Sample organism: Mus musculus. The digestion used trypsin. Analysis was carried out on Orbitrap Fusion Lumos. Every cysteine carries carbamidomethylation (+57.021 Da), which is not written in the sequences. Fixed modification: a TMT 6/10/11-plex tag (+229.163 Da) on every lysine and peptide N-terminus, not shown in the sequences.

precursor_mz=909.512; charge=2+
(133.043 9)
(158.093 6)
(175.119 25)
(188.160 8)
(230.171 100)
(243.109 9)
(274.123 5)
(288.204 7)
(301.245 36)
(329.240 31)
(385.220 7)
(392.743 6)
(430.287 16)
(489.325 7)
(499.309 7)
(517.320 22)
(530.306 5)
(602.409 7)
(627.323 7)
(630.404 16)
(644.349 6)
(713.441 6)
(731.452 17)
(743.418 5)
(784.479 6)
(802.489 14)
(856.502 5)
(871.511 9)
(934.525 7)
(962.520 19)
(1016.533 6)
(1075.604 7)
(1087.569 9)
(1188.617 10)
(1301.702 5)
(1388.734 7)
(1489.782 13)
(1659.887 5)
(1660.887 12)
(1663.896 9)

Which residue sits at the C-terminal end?
It is arginine (R).

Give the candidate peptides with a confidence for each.
VTSLTACLVNQNLR (firm)

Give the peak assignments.
230.171 is tag ion, 301.245 is a1, 329.240 is b1, 175.119 is y1, 517.320 is b3, 962.520 is b7, 731.452 is b5, 630.404 is b4, 430.287 is b2, 802.489 is b6, 1489.782 is y13, 1188.617 is y10, 243.109 is internal-NQ, 1087.569 is y9, 133.043 is immonium C(cam), 489.325 is a3, 627.323 is y5-NH3, 1075.604 is b8, 1388.734 is y12, 385.220 is y3-NH3, 602.409 is a4, 934.525 is a7, 499.309 is b3-H2O, 288.204 is y2, 1016.533 is y8, 713.441 is b5-H2O, 644.349 is y5, 158.093 is y1-NH3, 784.479 is b6-H2O, 274.123 is internal-CL, 856.502 is y7, 1301.702 is y11, 530.306 is y4, 743.418 is y6

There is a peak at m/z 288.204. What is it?
At m/z 288.204 the ion is y2, which denotes the last 2 residues (LR), charge 1+.

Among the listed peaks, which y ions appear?
y1, y2, y4, y5, y6, y7, y8, y9, y10, y11, y12 and y13.

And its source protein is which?
Thy-1 membrane glycoprotein (Thy1, P01831), residues 22 to 35.